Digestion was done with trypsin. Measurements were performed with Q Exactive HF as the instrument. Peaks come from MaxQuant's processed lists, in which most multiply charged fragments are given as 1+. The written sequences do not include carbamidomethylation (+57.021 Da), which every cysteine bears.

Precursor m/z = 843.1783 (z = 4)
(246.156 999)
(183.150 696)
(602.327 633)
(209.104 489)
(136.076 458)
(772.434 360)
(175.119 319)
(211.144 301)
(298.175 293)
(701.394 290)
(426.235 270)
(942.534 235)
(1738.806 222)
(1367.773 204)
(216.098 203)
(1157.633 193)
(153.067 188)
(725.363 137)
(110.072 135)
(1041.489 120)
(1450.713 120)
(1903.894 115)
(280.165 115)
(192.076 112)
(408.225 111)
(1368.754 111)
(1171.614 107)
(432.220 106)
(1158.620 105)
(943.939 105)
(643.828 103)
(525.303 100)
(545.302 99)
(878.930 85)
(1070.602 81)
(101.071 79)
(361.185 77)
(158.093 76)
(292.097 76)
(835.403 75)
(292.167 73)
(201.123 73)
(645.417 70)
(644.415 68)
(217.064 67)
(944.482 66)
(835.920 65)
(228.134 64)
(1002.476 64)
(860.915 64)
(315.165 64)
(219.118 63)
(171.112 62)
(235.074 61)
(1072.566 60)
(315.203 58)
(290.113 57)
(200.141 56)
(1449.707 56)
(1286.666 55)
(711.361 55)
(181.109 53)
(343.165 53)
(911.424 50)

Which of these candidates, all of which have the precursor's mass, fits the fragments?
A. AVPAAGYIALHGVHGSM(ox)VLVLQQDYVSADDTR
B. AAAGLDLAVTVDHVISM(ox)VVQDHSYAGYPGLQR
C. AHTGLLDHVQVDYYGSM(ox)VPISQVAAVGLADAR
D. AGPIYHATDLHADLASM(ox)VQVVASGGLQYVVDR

The answer is AHTGLLDHVQVDYYGSM(ox)VPISQVAAVGLADAR, option C.

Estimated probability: 99%
Explained peaks:
246.156 → y2
183.150 → internal PI-28
602.327 → y6
209.104 → b2
136.076 → imm. Y
772.434 → y8
175.119 → y1
211.144 → internal PI
298.175 → internal PIS
701.394 → y7
426.235 → internal PISQ
942.534 → y10
1738.806 → b16-18
1367.773 → y14
216.098 → internal SQ
1157.633 → y12
725.363 → b13(2+)
110.072 → imm. H
1041.489 → b19-18(2+)
1903.894 → b17
280.165 → internal PIS-18
1171.614 → b11
432.220 → y4
943.939 → b17-17(2+)
643.828 → b12(2+)
525.303 → internal PISQV
545.302 → y5
878.930 → b16(2+)
1070.602 → y11
101.071 → imm. Q
361.185 → y3
158.093 → y1-17
292.097 → internal GSM(ox)
835.403 → b15(2+)
201.123 → internal IS
217.064 → internal SM(ox)-18
944.482 → b9
228.134 → internal VQ
315.165 → internal SQV
171.112 → internal GL
235.074 → internal SM(ox)
1072.566 → b10
200.141 → internal VQ-28
1449.707 → b13
1286.666 → b12
181.109 → a2